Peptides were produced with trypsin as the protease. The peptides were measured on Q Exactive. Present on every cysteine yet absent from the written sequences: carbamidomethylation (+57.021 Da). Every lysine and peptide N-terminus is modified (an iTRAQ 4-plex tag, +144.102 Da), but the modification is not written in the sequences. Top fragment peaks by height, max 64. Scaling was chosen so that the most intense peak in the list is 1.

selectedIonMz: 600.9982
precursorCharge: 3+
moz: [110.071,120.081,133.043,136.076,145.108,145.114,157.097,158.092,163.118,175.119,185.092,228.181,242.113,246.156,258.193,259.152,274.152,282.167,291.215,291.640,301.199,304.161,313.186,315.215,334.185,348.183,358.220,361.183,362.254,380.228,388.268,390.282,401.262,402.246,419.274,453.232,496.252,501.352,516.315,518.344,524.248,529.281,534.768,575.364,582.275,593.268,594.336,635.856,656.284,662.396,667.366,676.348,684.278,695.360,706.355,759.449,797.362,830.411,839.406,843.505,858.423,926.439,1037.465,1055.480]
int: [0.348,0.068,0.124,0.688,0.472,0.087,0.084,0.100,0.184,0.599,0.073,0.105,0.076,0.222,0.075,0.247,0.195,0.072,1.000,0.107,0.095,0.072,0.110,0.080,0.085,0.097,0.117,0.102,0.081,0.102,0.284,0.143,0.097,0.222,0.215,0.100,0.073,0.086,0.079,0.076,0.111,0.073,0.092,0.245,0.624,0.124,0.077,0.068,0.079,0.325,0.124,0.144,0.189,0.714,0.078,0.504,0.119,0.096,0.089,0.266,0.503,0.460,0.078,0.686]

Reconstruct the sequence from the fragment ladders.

Neutral mass 1799.973 Da (precursor m/z 600.9982, 3+).

We read the y series from the C-terminus, starting from water plus a proton (19.018):
y1 291.215: +272.197 = K(+144.10)
y2 419.274: +128.059 = Q
y3 518.344: +99.070 = V
y4 575.364: +57.020 = G
y5 662.396: +87.032 = S
y6 759.449: +97.053 = P
From: last y ion; to: whole peptide (MH+); difference: 1041.53 = an open gap

The b-ion series, read from the N-terminus, with a start of 1.007 (one proton):
b1 282.167: +281.160 = H with the terminal +144.10
b3 453.232: +171.065 = a gap consistent with G + N
b4 582.275: +129.043 = E
b5 695.360: +113.085 = L/I
b6 858.423: +163.063 = Y

Joining the ladders at b 858.423 and y 759.449: 184.12 = a gap consistent with A + L/I

The steps fix H<171.065>ELY<184.12>PSGVQK, where a mass stands for residues that they leave open. L is written for L/I.

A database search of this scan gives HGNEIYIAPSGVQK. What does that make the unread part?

The gap of 171.065 is GN, calculated 171.064.
The gap of 184.12 is IA, calculated 184.121.
Whole peptide: calculated 1799.977 Da, measured 1799.973.

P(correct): 0.99
Ion assignments:
y1	291.215
y2	419.274
y3	518.344
y4	575.364
y5	662.396
y6	759.449
y6²⁺	380.228
b1	282.167
b3	453.232
b4	582.275
b4²⁺	291.640
b5	695.360
b5²⁺	348.183
b6	858.423
y2-H2O	401.262
y2-NH3	402.246
a5	667.366
int(GV)	157.097
int(PS)	185.092
int(PSG)	242.113
H immonium	110.071
Y immonium	136.076
cleaved tag	145.108